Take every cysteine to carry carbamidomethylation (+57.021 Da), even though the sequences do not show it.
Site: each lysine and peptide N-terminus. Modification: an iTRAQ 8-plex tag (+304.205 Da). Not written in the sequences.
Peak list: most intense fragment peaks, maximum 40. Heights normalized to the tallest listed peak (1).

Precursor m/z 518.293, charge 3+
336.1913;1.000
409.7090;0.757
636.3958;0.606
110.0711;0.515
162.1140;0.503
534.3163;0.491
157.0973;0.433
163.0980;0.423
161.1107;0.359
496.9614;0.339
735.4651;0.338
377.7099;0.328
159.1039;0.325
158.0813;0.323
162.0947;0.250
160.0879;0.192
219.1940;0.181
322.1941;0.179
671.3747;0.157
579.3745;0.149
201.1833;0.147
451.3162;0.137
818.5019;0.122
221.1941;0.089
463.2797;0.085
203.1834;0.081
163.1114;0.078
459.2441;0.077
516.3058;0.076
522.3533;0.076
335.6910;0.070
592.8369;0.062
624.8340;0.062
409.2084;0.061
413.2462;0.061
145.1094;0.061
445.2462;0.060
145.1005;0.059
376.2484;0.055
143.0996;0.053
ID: ASAHM[Oxidation]VGGAK [99%]
Elemental formula: C52[13C]14H113N19[15N]2O19S
Theoretical neutral mass: 1551.8653 Da
Intensity explained: 57%
Fragment assignments:
| m/z | ion |
|---|---|
| 336.1913 | b4++ |
| 409.7090 | b5++ |
| 636.3958 | y4 |
| 110.0711 | imm. H |
| 534.3163 | b3 |
| 157.0973 | VG internal |
| 496.9614 | precursor-CH4SO+++ |
| 735.4651 | y5 |
| 671.3747 | b4 |
| 579.3745 | y3 |
| 451.3162 | y1 |
| 818.5019 | y6-CH4SO |
| 463.2797 | b2 |
| 459.2441 | b6++ |
| 516.3058 | b3-H2O |
| 522.3533 | y2 |
| 376.2484 | b1 |

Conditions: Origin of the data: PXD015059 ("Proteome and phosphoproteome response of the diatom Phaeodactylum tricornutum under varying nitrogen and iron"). Sample species: Phaeodactylum tricornutum. Sample conditions: material: cells; fraction: fraction 1. MS instrument: LTQ Orbitrap Velos.